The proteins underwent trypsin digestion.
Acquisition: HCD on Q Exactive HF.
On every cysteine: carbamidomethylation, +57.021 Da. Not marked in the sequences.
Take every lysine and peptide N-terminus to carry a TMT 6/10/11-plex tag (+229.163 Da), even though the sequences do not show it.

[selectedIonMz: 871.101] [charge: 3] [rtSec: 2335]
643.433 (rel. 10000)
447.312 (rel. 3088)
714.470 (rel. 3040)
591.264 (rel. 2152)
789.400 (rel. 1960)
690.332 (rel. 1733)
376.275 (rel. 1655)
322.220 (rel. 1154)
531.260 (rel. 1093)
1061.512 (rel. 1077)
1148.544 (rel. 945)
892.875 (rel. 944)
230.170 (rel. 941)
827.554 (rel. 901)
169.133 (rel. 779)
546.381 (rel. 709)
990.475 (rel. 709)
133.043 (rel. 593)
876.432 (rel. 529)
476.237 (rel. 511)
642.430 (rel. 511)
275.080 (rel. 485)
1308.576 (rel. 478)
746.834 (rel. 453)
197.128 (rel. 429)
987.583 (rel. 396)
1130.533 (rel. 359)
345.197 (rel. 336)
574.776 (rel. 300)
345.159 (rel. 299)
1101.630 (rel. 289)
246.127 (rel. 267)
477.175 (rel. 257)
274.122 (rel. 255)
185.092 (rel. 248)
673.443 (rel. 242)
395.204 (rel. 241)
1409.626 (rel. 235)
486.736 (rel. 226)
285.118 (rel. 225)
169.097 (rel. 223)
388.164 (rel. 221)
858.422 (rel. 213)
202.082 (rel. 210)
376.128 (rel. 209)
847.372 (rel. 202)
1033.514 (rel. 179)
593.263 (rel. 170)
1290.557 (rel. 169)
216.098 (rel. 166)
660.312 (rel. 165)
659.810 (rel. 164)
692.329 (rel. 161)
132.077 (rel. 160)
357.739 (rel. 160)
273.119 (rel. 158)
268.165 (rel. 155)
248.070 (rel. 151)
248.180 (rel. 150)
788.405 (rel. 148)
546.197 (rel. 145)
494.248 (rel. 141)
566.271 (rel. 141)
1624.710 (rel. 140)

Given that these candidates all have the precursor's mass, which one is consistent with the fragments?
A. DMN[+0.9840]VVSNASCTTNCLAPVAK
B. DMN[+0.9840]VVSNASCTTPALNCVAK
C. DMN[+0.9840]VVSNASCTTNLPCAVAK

A
Matching the b and y ions to the spectrum gives 22 for A, 15 for B and 17 for C.

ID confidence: almost certain, 99%
Peaks accounted for: 376.275 is y(1) +K, 447.312 is y(2) +A, 546.381 is y(3) +V, 643.433 is y(4) +P, 322.220 is y(4)^2, 714.470 is y(5) +A, 357.739 is y(5)^2, 827.554 is y(6) +L, 987.583 is y(7) +C, 1101.630 is y(8) +N, 345.197 is b(1) +D, 476.237 is b(2) +M, 591.264 is b(3) +N[+0.9840], 690.332 is b(4) +V, 789.400 is b(5) +V, 876.432 is b(6) +S, 990.475 is b(7) +N, 1061.512 is b(8) +A, 1148.544 is b(9) +S, 1308.576 is b(10) +C, 1409.626 is b(11) +T, 1624.710 is b(13) +TN, 858.422 is b(6)-18, 1130.533 is b(9)-18, 1290.557 is b(10)-18, 1033.514 is a(8), 169.097 is internal-AP, 169.133 is internal-PV-28, 197.128 is internal-PV, 202.082 is internal-SN, 216.098 is internal-TN, 246.127 is internal-CL-28, 248.070 is internal-SC, 268.165 is internal-APV, 273.119 is internal-SNA, 274.122 is internal-CL, 275.080 is internal-NC, 345.159 is internal-CLA, 376.128 is internal-TNC, 388.164 is internal-NCL, 477.175 is internal-CTTN, 133.043 is immonium C(cam), 230.170 is cleaved tag